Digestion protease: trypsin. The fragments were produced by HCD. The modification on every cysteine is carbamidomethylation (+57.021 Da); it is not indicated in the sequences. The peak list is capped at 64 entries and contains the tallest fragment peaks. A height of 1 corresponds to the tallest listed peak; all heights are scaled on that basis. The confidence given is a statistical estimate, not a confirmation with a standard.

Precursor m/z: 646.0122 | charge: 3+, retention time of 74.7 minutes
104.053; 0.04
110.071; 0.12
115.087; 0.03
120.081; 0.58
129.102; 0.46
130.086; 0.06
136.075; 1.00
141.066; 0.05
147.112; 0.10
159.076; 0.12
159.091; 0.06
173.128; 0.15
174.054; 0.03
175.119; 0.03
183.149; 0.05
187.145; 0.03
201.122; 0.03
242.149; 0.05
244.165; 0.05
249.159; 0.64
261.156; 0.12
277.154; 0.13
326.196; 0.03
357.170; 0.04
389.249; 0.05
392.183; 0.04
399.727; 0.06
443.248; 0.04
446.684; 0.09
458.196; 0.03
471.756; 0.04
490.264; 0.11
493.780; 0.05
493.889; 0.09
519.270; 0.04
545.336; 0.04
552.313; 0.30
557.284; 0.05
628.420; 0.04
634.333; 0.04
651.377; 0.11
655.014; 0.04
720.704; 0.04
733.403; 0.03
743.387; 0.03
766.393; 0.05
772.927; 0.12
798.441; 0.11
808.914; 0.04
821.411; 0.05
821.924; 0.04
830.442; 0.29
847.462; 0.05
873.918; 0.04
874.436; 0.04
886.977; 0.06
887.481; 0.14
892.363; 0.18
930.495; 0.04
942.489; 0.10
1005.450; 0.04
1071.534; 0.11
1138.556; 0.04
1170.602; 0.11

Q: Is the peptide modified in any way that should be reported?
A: No, none.

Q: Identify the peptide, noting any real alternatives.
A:
1. YLDFKVVEGSFVYKGGK, probability 99%

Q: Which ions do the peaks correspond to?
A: 120.081 imm(F) | 129.102 y1-18 | 130.086 y1-17 | 136.075 imm(Y) | 147.112 y1 | 249.159 a2 | 261.156 y3 | 277.154 b2 | 326.196 y6^2 | 389.249 y4 | 392.183 b3 | 399.727 y7^2 | 443.248 y8^2 | 471.756 y9^2 | 490.264 int(DFKV) | 552.313 y5 | 634.333 b11-18^2 | 651.377 y6 | 772.927 y14^2 | 798.441 y7 | 821.924 y15-17^2 | 830.442 y15^2 | 847.462 b7-18 | 886.977 y16^2 | 942.489 y9 | 1071.534 y10 | 1138.556 b10 | 1170.602 y11